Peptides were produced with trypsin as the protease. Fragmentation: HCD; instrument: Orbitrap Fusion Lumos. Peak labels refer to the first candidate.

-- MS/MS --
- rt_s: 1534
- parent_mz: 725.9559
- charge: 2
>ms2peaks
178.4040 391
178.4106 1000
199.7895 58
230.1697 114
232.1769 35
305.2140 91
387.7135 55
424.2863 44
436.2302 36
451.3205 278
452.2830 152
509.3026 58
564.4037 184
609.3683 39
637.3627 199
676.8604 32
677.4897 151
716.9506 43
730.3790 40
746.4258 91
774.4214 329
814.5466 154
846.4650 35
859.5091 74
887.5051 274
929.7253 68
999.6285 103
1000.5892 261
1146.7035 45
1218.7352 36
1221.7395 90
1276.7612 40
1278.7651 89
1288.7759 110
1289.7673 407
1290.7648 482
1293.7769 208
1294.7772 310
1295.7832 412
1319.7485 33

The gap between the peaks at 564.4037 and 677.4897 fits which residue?
Peak-to-peak difference 113.0860; matches leucine or isoleucine (L/I), residue mass 113.0841.

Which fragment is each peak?
- 305.2140: cleaved tag
- 387.7135: b4++
- 424.2863: a1+
- 436.2302: internal GQHL
- 451.3205: y1+
- 452.2830: b1+
- 509.3026: b2+
- 564.4037: y2+
- 609.3683: a3+
- 637.3627: b3+
- 677.4897: y3+
- 716.9506: prec-H2O++
- 746.4258: a4+
- 774.4214: b4+
- 814.5466: y4+
- 859.5091: a5+
- 887.5051: b5+
- 999.6285: y6+
- 1000.5892: b6+

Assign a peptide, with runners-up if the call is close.
[+304.2071]-FGQHLIK[+304.2071]
Probability: 99%

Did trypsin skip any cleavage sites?
Count: 0.

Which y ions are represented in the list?
y1, y2, y3, y4 and y6.